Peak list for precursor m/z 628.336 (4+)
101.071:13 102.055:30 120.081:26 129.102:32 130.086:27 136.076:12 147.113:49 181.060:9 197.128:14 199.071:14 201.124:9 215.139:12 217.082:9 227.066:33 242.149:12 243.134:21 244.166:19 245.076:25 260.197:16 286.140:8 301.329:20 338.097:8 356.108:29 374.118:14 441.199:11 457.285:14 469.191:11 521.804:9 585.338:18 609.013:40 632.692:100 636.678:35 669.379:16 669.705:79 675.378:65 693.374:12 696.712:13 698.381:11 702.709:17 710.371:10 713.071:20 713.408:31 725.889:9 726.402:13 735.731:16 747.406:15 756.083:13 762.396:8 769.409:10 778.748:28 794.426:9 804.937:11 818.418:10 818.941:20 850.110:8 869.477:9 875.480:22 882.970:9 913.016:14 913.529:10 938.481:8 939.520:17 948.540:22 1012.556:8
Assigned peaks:
- 147.11: y1 +K
- 260.20: y2 +L
- 457.29: y9²⁺
- 521.80: y10²⁺ +E
- 585.34: y16³⁺
- 913.02: y17²⁺ +A
- 609.01: y17³⁺
- 948.54: y18²⁺ +A
- 632.69: y18³⁺
- 1012.56: y19²⁺ +Q
- 675.38: y19³⁺
- 713.07: y20³⁺ +L
- 756.08: y21³⁺ +E
- 794.43: y22³⁺ +D
- 245.08: b2 +ED
- 374.12: b3 +E
- 129.10: y1-H2O
- 130.09: y1-NH3
- 939.52: y18-H2O²⁺
- 227.07: b2-H2O
- 356.11: b3-H2O
- 469.19: b4-H2O
- 102.06: a1
- 217.08: a2
- 215.14: int EL-CO
- 242.15: int LQ
- 243.13: int EL
- 101.07: imm. Q
- 713.41: y20³⁺ 13C
Sequences that fit:
1. EDELQAALLRAEEEGGARAQLLK, 0.99
Modified residues: none | Elemental formula: C106H180N32O38 | Monoisotopic mass: 2509.3136 Da | Intensity explained: 56% | Bonds covered: 11 of 22 | Organism: Mus musculus | Measured neutral mass: 2509.315 Da | Residues the ladder does not order: L8-E13, G15-L21

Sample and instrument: Sampled organism(s): Mus musculus. Conditions of this sample: strain: C57BL/10J; extract: SDS lysate, MED FASP LysC and trypsin digest. The digestion used trypsin. MS/MS on Q Exactive HF, fragmentation by HCD.